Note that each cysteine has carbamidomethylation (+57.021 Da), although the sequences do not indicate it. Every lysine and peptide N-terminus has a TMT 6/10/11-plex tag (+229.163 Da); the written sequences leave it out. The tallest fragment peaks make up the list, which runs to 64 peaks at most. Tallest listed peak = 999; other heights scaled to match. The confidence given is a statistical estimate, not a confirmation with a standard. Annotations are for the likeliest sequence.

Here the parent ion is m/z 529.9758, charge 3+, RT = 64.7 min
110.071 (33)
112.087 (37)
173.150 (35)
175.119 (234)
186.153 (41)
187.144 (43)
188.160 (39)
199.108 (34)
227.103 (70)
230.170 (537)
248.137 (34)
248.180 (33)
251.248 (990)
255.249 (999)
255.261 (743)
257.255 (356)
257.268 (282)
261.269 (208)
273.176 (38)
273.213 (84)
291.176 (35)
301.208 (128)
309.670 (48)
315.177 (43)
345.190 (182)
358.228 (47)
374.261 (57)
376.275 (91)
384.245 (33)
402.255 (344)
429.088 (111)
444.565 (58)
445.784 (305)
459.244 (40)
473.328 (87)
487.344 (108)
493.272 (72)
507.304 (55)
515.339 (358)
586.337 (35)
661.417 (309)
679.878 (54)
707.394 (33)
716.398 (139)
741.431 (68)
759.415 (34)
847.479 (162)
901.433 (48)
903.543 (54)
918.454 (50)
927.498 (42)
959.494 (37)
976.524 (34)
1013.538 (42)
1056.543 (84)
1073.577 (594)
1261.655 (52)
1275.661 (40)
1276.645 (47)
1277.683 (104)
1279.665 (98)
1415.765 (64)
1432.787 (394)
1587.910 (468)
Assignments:
y1 175.119
y3 661.417
y5 847.479
y6 976.524
y7 1073.577
b1 301.208
b2 402.255
b3 515.339
b5 741.431
b7 927.498
b9^2 707.394
y4-17 759.415
y6-17 959.494
y7-17 1056.543
b2-18 384.245
a1 273.213
a2 374.261
a3 487.344
prec 1587.910
R-17 immonium 112.087
intact tag 230.170
Proposed peptide: ATLPEADKER
Confidence in the match: 0.99
Lower-ranked matches: none
Modifications: only the fixed ones | Molecular formula: C63[13C]8H120N16[15N]2O22 | Bond coverage: 7 of 9 | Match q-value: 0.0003 | Precursor neutral mass: 1586.906 Da | Order not fixed by the main ion series: A6-D7, K8-E9

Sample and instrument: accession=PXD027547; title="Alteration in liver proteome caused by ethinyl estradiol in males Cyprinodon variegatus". The sample originates from Cyprinodon variegatus. Liver proteins extracted in urea/thiourea/CHAPS by sonication, acetone precipitated, trypsin digested, TMT10-plex labelled, pooled, high-pH reversed-phase fractionated into 8 fractions; nanoLC (EASY-nLC) ESI-MS/MS on LTQ Orbitrap Elite. Experimental condition: run type: fraction series; material: liver; sex: male; TMT mix: 5 ethinyl estradiol 100 ng/L pools and 5 solvent control (DMSO) pools; time: 7 days exposure. The digesting enzyme was trypsin. Source instrument: LTQ Orbitrap Elite.